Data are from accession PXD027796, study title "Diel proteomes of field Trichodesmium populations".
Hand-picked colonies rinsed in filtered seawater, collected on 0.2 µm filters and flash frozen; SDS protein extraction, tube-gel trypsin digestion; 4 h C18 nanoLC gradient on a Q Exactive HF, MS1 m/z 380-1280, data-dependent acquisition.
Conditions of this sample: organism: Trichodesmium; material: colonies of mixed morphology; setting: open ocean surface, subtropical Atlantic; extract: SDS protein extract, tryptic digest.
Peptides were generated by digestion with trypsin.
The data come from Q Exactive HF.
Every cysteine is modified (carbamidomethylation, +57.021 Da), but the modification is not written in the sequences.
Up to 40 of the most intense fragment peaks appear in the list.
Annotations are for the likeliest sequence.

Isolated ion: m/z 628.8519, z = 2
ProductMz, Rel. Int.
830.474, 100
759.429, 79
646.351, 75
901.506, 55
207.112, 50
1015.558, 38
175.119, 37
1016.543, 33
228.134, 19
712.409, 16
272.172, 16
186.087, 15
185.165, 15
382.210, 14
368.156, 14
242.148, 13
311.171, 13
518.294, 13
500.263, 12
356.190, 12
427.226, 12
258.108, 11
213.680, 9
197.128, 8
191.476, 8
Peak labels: {"175.119": "y1+", "186.087": "int NA", "228.134": "int LN", "242.148": "b3+", "356.190": "b4+", "427.226": "b5+", "518.294": "y4+", "646.351": "y5+", "759.429": "y6+", "830.474": "y7+", "901.506": "y8+", "1015.558": "y9+"}
Candidate: AGLNAAIQTIER
Chance of being right: 99%
Calculated mass: 1255.6884 Da
Precursor mass error: +0.6 ppm
Share of listed intensity explained: 68%
Termini: one end was not made by the enzyme